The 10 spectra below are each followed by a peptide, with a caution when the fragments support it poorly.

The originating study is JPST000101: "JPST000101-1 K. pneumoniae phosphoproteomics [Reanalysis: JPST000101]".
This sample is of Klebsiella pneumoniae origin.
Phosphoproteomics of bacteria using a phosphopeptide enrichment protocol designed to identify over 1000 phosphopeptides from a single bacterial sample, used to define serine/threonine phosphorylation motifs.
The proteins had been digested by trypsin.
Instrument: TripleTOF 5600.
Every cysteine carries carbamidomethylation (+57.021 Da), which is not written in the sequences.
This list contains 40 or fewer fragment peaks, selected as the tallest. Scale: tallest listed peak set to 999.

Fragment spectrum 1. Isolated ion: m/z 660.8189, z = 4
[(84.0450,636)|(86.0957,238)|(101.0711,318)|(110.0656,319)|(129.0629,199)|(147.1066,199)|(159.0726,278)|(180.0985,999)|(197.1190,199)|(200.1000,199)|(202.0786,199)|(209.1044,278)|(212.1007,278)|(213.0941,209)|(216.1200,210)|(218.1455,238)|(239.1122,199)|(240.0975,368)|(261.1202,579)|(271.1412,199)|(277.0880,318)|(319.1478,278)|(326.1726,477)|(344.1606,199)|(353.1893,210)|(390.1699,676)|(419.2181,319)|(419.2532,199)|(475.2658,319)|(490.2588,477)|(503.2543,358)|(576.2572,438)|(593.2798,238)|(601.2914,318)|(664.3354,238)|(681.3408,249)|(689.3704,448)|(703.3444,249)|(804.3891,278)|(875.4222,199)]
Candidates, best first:
* LM(ox)EIAQQQHAQQQAGSADAQASNAK (0.90)
Formula: C106H174N36O41S; Cleavages seen: 7 of 24
Matched peaks:
84.0450 → imm. E-H2O
86.0957 → imm. L/I
101.0711 → imm. Q
271.1412 → int(AQA)
326.1726 → b3-CH4SO
390.1699 → b3
419.2181 → y4
490.2588 → y5
503.2543 → b4
601.2914 → y6-NH3
689.3704 → y7
804.3891 → y8
875.4222 → y9

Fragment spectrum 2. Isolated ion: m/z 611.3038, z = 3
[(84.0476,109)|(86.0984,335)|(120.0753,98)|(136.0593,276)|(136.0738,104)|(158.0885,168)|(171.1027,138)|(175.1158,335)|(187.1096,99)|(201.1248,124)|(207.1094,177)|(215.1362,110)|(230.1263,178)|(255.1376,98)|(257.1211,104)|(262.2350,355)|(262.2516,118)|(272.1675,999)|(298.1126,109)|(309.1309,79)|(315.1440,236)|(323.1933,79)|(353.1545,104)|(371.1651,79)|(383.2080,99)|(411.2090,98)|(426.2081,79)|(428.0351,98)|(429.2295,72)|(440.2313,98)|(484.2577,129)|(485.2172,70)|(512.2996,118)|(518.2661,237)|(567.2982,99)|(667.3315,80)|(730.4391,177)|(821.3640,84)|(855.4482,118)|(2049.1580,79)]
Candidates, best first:
* ELWQQLAAAEASFDPR (0.60)
* something unlisted (0.40)
Matched peaks:
86.0984 → imm. L/I
175.1158 → y1
215.1362 → a2
272.1675 → y2
411.2090 → b3-H2O
667.3315 → b5-H2O
821.3640 → y7

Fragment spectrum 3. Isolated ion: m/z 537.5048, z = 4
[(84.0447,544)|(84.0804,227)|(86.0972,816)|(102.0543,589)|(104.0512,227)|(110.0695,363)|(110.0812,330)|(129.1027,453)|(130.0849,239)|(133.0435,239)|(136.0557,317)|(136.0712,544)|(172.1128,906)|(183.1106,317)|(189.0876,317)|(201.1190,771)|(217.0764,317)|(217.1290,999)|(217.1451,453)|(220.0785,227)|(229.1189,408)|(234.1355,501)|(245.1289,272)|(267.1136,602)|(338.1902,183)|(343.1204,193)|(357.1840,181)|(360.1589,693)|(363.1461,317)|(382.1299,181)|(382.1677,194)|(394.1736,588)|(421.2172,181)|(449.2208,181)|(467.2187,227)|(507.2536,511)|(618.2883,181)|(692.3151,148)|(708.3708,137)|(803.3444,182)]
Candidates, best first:
* MIDLSEESLHENIEICSK (0.60)
* something unlisted (0.40)
Matched peaks:
84.0447 → imm. E-H2O
84.0804 → imm. K-NH3
86.0972 → imm. L/I
102.0543 → imm. E
104.0512 → imm. M
110.0695 → imm. H
129.1027 → y1-H2O
130.0849 → y1-NH3
133.0435 → imm. C(cam)
245.1289 → b2
360.1589 → b3
394.1736 → y3
507.2536 → y4
618.2883 → y5-H2O

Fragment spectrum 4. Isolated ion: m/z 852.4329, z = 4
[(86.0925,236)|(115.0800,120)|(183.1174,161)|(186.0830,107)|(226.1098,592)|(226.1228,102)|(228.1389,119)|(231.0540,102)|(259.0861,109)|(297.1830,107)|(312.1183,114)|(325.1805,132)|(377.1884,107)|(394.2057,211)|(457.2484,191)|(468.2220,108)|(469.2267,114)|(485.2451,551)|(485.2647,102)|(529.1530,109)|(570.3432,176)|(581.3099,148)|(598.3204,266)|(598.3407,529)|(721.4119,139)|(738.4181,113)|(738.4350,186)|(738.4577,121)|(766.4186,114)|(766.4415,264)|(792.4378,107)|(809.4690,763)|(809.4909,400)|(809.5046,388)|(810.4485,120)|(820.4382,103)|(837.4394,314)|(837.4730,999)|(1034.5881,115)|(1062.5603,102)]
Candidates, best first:
* RAAGELPAAPQVSVEEASANLAELLNAGLGGSDND (0.60)
* something unlisted (0.40)
Matched peaks:
457.2484 → a5
468.2220 → b5-NH3
485.2451 → b5
581.3099 → b6-NH3
598.3407 → b6
766.4186 → b8
820.4382 → b9-NH3
837.4730 → b9
1062.5603 → b11

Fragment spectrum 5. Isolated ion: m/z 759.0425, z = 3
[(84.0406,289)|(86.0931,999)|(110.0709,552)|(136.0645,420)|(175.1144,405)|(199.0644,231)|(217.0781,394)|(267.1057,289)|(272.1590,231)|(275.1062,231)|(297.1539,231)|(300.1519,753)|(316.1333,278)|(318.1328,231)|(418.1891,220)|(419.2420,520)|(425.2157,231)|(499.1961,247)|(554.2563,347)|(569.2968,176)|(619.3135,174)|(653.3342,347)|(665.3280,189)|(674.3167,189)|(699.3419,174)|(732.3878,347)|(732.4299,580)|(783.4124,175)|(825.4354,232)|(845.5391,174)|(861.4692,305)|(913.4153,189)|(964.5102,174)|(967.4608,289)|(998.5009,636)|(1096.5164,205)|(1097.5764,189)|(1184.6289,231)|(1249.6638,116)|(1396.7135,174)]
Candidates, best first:
* ADLIVDTSEM(ox)SVHELAEMLR (0.90)
Formula: C95H159N25O35S2; Cleavages seen: 6 of 19
Matched peaks:
86.0931 → imm. L/I
110.0709 → imm. H
272.1590 → a3
300.1519 → b3
419.2420 → y3
619.3135 → y5
998.5009 → y8
1097.5764 → y9
1184.6289 → y10

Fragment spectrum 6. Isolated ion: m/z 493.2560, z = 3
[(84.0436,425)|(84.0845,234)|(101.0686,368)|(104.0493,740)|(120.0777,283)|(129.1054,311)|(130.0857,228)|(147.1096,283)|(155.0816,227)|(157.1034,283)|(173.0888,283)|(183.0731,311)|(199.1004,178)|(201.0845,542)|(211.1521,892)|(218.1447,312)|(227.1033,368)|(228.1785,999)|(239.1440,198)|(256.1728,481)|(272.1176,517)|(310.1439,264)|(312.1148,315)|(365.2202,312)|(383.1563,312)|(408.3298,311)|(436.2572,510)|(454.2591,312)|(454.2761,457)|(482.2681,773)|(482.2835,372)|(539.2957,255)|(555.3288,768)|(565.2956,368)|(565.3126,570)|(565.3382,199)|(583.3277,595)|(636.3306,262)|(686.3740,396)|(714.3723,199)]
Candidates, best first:
* RVPETMQAEAFAK (0.99)
Formula: C64H104N18O20S; Cleavages seen: 8 of 12
Matched peaks:
84.0436 → imm. E-H2O
120.0777 → b2-NH3^2
130.0857 → y1-NH3
228.1785 → a2
256.1728 → b2
365.2202 → y3
436.2572 → y4
454.2761 → a4
482.2681 → b4
555.3288 → a5
565.2956 → y5
565.3126 → b5-H2O
583.3277 → b5
636.3306 → y6
714.3723 → b6

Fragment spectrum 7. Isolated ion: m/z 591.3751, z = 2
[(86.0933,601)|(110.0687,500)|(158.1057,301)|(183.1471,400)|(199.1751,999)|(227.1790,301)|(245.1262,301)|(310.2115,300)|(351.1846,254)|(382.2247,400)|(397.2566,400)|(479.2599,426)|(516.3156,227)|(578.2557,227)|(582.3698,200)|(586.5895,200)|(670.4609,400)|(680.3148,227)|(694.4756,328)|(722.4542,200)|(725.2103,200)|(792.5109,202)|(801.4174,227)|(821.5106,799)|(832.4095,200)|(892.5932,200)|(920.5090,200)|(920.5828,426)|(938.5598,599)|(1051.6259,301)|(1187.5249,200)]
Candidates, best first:
* LIERPIVVSR (0.90)
Formula: C53H96N16O14; Cleavages seen: 4 of 9
Matched peaks:
227.1790 → b2
245.1262 → y2-NH3
310.2115 → int(PIV)
582.3698 → prec-H2O^2
722.4542 → b6
821.5106 → b7
892.5932 → a8
920.5828 → b8
938.5598 → y8-NH3
1051.6259 → y9-NH3

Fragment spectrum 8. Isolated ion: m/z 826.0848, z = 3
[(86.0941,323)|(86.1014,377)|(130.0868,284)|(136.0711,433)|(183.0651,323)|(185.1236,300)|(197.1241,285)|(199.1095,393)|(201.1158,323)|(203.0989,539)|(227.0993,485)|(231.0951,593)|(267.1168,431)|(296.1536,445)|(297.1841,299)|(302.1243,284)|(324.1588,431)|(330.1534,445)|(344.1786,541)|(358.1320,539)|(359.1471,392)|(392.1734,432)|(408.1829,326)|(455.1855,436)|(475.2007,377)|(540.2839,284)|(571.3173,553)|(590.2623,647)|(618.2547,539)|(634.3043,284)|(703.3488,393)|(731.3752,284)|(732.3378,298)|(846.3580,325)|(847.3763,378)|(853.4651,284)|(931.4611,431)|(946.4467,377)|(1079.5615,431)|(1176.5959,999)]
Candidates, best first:
* TELAGVSGCAVAIAPPEMYLDLAK (0.90)
Formula: C109H178N26O35S2; Cleavages seen: 7 of 23
Matched peaks:
130.0868 → y1-NH3
231.0951 → b2
324.1588 → int(PPE)
344.1786 → b3
540.2839 → y9^2
571.3173 → b6
634.3043 → int(PEMYL)
853.4651 → y7
946.4467 → b10
1079.5615 → y9
1176.5959 → y10

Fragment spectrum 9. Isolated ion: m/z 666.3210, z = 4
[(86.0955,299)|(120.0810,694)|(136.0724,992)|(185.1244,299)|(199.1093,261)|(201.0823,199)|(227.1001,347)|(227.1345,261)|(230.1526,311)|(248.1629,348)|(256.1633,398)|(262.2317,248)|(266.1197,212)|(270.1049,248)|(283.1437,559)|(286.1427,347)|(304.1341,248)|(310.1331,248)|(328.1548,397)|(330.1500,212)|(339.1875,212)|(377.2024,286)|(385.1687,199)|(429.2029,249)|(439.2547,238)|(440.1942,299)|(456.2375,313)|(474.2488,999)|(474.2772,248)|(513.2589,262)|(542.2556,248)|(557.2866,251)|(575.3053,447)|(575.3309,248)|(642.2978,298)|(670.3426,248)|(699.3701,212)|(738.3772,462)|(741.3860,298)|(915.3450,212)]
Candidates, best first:
* ALAAEEGVVAMGETGLDYFYTPETK (0.90)
Formula: C119H180N26O41S; Cleavages seen: 9 of 24
Matched peaks:
86.0955 → imm. L/I
120.0810 → imm. F
199.1093 → int(TP)
227.1001 → int(PE)
230.1526 → y2-H2O
248.1629 → y2
256.1633 → b3
377.2024 → y3
456.2375 → b5
474.2488 → y4
557.2866 → y5-H2O
575.3053 → y5
642.2978 → b7
738.3772 → y6
741.3860 → b8

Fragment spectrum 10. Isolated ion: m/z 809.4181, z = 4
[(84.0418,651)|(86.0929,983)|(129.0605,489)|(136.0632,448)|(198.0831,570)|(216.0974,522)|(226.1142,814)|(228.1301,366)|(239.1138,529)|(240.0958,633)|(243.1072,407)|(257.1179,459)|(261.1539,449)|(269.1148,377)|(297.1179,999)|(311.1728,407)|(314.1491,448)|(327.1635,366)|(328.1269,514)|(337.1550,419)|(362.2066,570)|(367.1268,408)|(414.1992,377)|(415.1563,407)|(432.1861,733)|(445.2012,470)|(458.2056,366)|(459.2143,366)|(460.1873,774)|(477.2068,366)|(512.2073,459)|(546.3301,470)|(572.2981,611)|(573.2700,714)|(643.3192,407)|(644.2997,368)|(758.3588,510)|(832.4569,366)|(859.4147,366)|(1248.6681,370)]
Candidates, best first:
* QQGYLANTEASGAQNIQLVLSTDNATALTNK (0.60)
* something unlisted (0.40)
Matched peaks:
216.0974 → int(ASG)
239.1138 → b2-H2O
240.0958 → b2-NH3
261.1539 → y2
297.1179 → b3-NH3
314.1491 → b3
362.2066 → y3
460.1873 → b4-NH3
477.2068 → b4
546.3301 → y5
572.2981 → b5-H2O
573.2700 → b5-NH3
643.3192 → b6-H2O
644.2997 → b6-NH3
758.3588 → b7-NH3
832.4569 → y8
859.4147 → b8-NH3
1248.6681 → y12